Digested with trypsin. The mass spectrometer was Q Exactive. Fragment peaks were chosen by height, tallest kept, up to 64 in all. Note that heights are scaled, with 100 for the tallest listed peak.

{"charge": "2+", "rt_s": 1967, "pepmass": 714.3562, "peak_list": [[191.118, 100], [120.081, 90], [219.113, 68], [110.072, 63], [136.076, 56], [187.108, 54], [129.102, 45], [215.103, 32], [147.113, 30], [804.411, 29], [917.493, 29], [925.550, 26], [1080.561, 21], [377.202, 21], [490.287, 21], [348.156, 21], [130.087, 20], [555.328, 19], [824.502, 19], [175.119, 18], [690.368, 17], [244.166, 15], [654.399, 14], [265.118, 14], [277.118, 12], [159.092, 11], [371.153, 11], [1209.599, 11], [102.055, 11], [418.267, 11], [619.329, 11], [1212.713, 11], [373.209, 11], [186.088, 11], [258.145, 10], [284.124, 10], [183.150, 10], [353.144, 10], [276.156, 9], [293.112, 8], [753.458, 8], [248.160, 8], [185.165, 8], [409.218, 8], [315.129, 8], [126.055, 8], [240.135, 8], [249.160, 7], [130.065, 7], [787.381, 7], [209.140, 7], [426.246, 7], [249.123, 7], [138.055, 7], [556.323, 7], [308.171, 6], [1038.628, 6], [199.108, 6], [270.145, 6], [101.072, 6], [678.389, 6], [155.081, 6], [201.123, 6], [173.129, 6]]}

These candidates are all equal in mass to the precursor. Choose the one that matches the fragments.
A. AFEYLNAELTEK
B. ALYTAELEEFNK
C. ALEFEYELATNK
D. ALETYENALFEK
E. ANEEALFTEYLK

A
The b and y ions that match come to 12 for A, 1 for B, 1 for C, 2 for D and 3 for E.

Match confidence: 0.99
What each peak is:
mz,ion
147.11,y1
276.16,y2
377.20,y3
490.29,y4
619.33,y5
690.37,y6
804.41,y7
917.49,y8
1080.56,y9
1209.60,y10
219.11,b2
348.16,b3
129.10,y1-H2O
130.09,y1-NH3
258.15,y2-H2O
787.38,y7-NH3
191.12,a2
186.09,internal-NA
249.12,internal-FE-CO
265.12,internal-EY-CO
277.12,internal-FE
293.11,internal-EY
315.13,internal-NAE
102.06,E immonium
120.08,F immonium
136.08,Y immonium